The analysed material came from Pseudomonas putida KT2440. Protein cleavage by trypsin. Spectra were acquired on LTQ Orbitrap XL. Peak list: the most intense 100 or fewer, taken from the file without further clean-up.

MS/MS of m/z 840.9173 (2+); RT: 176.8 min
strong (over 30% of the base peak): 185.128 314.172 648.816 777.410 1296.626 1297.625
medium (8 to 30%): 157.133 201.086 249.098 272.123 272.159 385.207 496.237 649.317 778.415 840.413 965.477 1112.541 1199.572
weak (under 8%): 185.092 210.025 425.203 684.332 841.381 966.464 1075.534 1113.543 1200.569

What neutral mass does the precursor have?
(m/z − 1.00728) × 2 = 1679.820 Da.

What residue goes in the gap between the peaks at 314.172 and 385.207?
The difference is 71.035, which corresponds to alanine (A), residue mass 71.037.

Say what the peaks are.
425.203 is y3; 496.237 is y4; 777.410 is y7; 965.477 is y9; 1112.541 is y10; 1199.572 is y11; 1296.626 is y12; 648.816 is y12^2; 684.332 is y13^2; 185.128 is b2; 314.172 is b3; 385.207 is b4; 157.133 is a2; 185.092 is int(PS); 201.086 is int(AE); 272.123 is int(AEA); 649.317 is y12^2 13C; 778.415 is y7 13C; 1113.543 is y10 13C; 1200.569 is y11 13C; 1297.625 is y12 13C

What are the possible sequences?
1. LAEAPSFGMPALAYDK [0.99]

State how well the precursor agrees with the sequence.
By calculation the m/z is 840.9187, which means an error of -1.7 ppm.